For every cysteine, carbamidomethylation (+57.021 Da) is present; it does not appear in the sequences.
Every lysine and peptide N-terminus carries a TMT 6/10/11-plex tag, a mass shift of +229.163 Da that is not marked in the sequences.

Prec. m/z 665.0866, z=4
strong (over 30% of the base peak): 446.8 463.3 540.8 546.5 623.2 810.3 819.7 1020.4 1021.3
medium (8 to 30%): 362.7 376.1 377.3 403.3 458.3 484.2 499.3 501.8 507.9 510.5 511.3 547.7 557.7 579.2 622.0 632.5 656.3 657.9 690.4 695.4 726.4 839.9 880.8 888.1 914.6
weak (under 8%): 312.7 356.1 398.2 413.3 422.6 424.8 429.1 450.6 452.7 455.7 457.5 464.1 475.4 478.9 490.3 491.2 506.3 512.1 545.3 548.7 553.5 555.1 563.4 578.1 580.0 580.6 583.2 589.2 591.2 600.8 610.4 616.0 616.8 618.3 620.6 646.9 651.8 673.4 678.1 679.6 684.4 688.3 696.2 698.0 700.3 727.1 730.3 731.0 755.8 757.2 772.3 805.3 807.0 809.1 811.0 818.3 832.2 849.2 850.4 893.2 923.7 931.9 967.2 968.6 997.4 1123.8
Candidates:
#1 TSGSQDSQPS[+79.9663]PLALLAATCSK, secure
Modified residues: phosphorylation on S10; Formula: C103[13C]8H188N27[15N]2O41PS; Theoretical neutral mass: 2656.3185 Da; Explained intensity: 27%; Cleavages seen: 9 of 20; Protein match: Transcription factor Sp4 (SP4, Q02446); Protein positions: 37-57; Precursor neutral mass: 2656.317 Da; Stretches of unproven order: T1-Q5, P9-L14, L15-A17
Explained peaks: y4++ (362.7); y1 (376.1); y1 isotope (377.3); b6++ (403.3); b7++ (446.8); y2 (463.3); y2 isotope (464.1); y3 (623.2); b5 (690.4); b6 (805.3); y13++ (819.7); b14++ (839.9); b8 (1020.4)

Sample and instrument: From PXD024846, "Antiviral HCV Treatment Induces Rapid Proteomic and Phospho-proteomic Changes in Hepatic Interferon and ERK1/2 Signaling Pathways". Biological source: Homo sapiens. Sample details: material: liver biopsy; clinical group: chronic hepatitis C virus infection; treatment: before and after direct-acting antiviral therapy mixed in TMT plex. The experiment used Orbitrap Fusion as its mass spectrometer. The fragment scans are low resolution (about ±0.5 m/z).